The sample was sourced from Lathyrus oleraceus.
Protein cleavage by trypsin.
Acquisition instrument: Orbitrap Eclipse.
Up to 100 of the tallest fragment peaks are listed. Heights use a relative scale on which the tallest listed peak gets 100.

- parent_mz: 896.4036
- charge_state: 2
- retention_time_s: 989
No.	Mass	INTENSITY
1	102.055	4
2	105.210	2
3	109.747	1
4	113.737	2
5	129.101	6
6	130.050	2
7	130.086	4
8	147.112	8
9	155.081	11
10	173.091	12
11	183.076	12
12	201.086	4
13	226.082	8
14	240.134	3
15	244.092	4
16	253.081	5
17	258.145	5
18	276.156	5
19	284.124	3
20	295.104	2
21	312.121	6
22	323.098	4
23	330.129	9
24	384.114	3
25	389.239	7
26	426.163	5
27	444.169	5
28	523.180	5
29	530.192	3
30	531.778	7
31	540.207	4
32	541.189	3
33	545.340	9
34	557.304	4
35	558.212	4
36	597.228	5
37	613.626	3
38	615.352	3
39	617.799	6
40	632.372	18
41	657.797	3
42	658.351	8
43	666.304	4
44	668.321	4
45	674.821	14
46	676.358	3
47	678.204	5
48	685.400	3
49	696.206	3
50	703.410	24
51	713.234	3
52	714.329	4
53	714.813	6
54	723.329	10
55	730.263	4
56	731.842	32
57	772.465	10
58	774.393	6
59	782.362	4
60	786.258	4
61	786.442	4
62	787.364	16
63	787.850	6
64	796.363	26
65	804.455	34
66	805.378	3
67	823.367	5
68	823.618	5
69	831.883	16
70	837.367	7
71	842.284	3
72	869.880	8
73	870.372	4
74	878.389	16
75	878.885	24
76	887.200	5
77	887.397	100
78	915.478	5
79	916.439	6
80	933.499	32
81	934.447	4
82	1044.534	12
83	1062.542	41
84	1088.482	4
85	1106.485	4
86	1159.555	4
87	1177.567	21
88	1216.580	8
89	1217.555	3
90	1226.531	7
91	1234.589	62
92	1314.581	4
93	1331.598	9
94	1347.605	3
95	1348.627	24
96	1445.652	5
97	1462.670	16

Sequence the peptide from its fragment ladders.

The precursor ion at m/z 896.4036 carries charge 2+, so its neutral mass is 1790.793 Da.

y series read C-terminus first; origin at water plus a proton (19.018):
y1 147.112: +128.094 = K
y2 276.156: +129.044 = E
y3 389.239: +113.083 = L/I
y4 545.340: +156.101 = R
y5 632.372: +87.032 = S
y6 703.410: +71.038 = A
y7 804.455: +101.045 = T
y8 933.499: +129.044 = E
y9 1062.542: +129.043 = E
y10 1177.567: +115.025 = D
y11 1234.589: +57.022 = G
y12 1348.627: +114.038 = N
y13 1462.670: +114.043 = N
From the end of the y ladder to the whole peptide (MH+): 329.13 = an unresolved gap

For the b series, read from the N-terminus and start from a proton (1.007):
b2 201.086: +200.079 = a gap that may be A + E (this step gives no order)
b3 330.129: +129.043 = E
b4 444.169: +114.040 = N
b5 558.212: +114.043 = N
b7 730.263: +172.051 = a gap that may be D + G (this step gives no order)

Sequence with mass gaps: <200.079>ENNGDEETASRLEK. Each L may be isoleucine.

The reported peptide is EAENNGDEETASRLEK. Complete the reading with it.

- EA: calculated 200.080, observed 200.079
The whole peptide comes to 1790.792 Da, against 1790.793 measured.

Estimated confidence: confident, 99%
Marked peaks: 887.397 prec-18^2; 1234.589 y11; 1062.542 y9; 804.455 y7; 731.842 y13^2; 933.499 y8; 796.363 y14^2; 1348.627 y12; 703.410 y6; 1177.567 y10; 632.372 y5; 787.364 y14-18^2; 1462.670 y13; 831.883 y15^2; 674.821 y12^2; 173.091 a2; 183.076 b2-18; 1044.534 y9-18; 723.329 y13-17^2; 330.129 b3; 1331.598 y12-17; 545.340 y4; 1216.580 y11-18; 147.112 y1; 226.082 int. EN-18; 389.239 y3; 531.778 y9^2; 312.121 b3-18; 617.799 y11^2; 129.101 y1-18; 787.850 y14-17^2; 444.169 b4; 915.478 y8-18; 276.156 y2; 426.163 b4-18; 258.145 y2-18; 1445.652 y13-17; 823.367 y15-17^2; 597.228 b6-18; 201.086 b2; 244.092 int. EN; 558.212 b5; 102.055 a1; 130.086 y1-17; 540.207 b5-18; 786.442 y7-18; 1159.555 y10-18; 730.263 b7; 666.304 y12-17^2; 713.234 b7-17; 541.189 b5-17; 685.400 y6-18; 842.284 b8-17; 1217.555 y11-17; 615.352 y5-17